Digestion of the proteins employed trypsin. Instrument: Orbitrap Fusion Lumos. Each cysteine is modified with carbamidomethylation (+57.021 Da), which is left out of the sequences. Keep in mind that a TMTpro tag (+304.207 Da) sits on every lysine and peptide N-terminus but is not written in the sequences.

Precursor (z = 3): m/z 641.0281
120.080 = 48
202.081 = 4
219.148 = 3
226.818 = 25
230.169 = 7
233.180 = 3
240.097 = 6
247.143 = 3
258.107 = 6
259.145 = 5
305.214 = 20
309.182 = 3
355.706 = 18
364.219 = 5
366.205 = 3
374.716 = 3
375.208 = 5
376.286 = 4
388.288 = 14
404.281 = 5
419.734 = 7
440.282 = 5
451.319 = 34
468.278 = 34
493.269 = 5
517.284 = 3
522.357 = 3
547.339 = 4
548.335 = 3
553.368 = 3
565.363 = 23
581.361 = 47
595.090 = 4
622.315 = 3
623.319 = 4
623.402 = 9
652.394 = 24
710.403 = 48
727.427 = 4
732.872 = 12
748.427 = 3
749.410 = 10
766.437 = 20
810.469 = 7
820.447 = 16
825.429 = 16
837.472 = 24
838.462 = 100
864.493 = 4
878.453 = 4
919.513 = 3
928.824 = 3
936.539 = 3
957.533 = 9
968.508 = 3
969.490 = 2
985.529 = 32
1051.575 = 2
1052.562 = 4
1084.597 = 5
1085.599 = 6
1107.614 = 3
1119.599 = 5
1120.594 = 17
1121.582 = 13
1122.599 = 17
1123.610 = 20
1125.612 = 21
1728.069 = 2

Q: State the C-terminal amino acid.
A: K, that is, lysine.

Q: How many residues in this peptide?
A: 11 residues.

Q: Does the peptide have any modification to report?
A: None.

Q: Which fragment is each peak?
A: 120.080 (immonium F); 202.081 (int. NS); 219.148 (int. FV-CO); 240.097 (int. EQ-H2O); 247.143 (int. FV); 258.107 (int. EQ); 305.214 (tag ion); 374.716 (y4-H2O++); 375.208 (y4-NH3++); 440.282 (a1); 451.319 (y1); 468.278 (b1); 548.335 (y2-NH3); 553.368 (a2); 565.363 (y2); 581.361 (b2); 652.394 (y3); 710.403 (b3); 748.427 (y4-H2O); 749.410 (y4-NH3); 766.437 (y4); 810.469 (a4); 820.447 (b4-H2O); 837.472 (y5); 838.462 (b4); 919.513 (y6-NH3); 936.539 (y6); 957.533 (a5); 968.508 (b5-NH3); 985.529 (b5); 1084.597 (b6); 1085.599 (b6 isotope)

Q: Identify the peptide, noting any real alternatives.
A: YIEQFVANSNK
Confidence: almost certain

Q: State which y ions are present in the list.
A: y1, y2, y3, y4, y5 and y6.

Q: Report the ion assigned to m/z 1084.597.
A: Assignment for m/z 1084.597: b6, i.e. the first 6 residues (YIEQFV), charge 1+.